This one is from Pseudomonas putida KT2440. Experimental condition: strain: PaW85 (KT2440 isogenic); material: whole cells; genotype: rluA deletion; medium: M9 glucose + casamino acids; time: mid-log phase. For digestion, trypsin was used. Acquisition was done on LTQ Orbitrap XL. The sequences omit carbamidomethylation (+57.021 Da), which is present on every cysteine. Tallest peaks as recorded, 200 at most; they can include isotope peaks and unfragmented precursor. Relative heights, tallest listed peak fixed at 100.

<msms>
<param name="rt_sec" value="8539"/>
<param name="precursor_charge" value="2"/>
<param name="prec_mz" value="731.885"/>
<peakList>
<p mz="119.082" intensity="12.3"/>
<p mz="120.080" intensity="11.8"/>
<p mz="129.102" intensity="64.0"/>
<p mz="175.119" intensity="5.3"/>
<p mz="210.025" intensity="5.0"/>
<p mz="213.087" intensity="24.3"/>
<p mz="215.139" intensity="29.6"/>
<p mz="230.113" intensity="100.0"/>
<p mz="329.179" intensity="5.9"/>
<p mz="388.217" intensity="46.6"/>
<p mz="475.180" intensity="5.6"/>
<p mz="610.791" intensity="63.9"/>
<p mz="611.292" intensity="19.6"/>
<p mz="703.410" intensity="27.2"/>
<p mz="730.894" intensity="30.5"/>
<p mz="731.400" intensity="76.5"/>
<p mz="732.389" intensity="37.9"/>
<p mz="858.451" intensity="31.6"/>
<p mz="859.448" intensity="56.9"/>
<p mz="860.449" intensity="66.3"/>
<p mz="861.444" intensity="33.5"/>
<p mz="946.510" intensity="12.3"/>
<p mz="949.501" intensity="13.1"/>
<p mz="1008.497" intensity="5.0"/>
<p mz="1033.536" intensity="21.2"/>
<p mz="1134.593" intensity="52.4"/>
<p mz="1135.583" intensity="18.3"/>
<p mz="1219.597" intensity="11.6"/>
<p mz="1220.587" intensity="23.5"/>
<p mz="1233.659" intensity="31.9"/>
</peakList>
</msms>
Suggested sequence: TQVTSGWGSSLIAR
Confidence: 90%
Molecular formula: C63H103N19O21; Calculated monoisotopic mass: 1461.7576 Da; Intensity explained: 30%; Source protein: Transcriptional regulator, LysR family (PP_3227, Q88HX6); Taxon: Pseudomonas putida
Ion assignments:
| m/z | ion |
|---|---|
| 175.12 | y1 |
| 213.09 | b2-NH3 |
| 230.11 | b2 |
| 329.18 | b3 |
| 703.41 | y7 |
| 946.51 | y9 |
| 1033.54 | y10 |
| 1134.59 | y11 |
| 1233.66 | y12 |